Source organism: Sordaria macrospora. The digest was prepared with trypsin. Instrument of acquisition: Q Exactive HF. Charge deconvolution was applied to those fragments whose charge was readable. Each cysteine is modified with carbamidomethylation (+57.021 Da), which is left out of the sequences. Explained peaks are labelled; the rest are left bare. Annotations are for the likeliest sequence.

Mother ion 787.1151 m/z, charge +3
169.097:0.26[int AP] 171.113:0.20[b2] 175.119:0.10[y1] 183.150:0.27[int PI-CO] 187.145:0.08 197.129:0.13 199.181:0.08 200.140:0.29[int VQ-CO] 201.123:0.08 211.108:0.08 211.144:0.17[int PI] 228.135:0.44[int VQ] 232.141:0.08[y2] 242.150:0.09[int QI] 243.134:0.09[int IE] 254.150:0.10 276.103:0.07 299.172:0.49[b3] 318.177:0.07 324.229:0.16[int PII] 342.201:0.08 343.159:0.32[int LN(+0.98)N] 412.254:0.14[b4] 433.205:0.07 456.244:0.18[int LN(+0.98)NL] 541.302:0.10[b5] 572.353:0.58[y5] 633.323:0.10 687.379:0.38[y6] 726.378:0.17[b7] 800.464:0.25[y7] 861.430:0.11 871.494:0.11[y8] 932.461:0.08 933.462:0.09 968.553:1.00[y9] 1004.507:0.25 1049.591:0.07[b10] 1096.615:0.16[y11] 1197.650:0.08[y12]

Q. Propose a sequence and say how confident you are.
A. AVQIEGQPIILTGAPALN(+0.98)NLLGR, fairly confident

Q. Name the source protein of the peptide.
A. Biotin carboxylase (SMACR_09567, A0A8S8ZG96), residues 1769 to 1791.

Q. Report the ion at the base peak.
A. The peak at m/z 968.553 is the ion y9, which here means the last 9 residues (PALNNLLGR), charge 1+.

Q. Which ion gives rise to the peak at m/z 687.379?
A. The peak at m/z 687.379 belongs to y6, i.e. the last 6 residues (NNLLGR), charge 1+.